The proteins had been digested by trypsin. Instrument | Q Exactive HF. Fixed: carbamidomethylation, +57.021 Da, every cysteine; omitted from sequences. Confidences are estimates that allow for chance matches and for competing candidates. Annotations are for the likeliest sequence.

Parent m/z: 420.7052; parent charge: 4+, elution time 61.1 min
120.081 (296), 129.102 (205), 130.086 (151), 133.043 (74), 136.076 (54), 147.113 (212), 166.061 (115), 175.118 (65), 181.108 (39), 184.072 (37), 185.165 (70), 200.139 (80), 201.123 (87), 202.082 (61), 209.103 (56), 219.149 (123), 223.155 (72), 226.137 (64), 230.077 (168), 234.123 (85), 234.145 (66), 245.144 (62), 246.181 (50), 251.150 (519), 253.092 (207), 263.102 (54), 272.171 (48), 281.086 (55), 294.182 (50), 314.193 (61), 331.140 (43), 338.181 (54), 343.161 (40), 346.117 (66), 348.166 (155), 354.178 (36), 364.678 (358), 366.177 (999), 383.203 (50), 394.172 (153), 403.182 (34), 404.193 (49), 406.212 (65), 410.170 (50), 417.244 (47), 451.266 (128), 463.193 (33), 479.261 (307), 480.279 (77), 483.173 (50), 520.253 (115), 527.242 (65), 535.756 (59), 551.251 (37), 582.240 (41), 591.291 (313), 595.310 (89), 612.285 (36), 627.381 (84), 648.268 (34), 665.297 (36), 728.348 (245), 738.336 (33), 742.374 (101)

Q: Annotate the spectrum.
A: {"129.102": "y1-18", "130.086": "y1-17", "133.043": "imm. C(cam)", "147.113": "y1", "181.108": "int HA-28", "202.082": "int ND-28", "209.103": "int HA", "223.155": "a2", "230.077": "int ND", "246.181": "y2", "251.150": "b2", "253.092": "int HD", "338.181": "a3", "343.161": "int NDI", "346.117": "int ANC", "348.166": "b3-18", "364.678": "y6(2+)", "366.177": "b3", "406.212": "y3", "451.266": "a4", "479.261": "b4", "483.173": "int HANC", "520.253": "y4", "527.242": "y9-17(2+)", "535.756": "y9(2+)", "591.291": "y5", "728.348": "y6"}

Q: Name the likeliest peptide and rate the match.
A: LHDIMNDIHANCVK, 0.99

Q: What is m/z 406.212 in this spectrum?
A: That peak, m/z 406.212, is y3: the last 3 residues (CVK), charge 1+.

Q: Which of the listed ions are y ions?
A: y1, y2, y3, y4, y5, y6 and y9.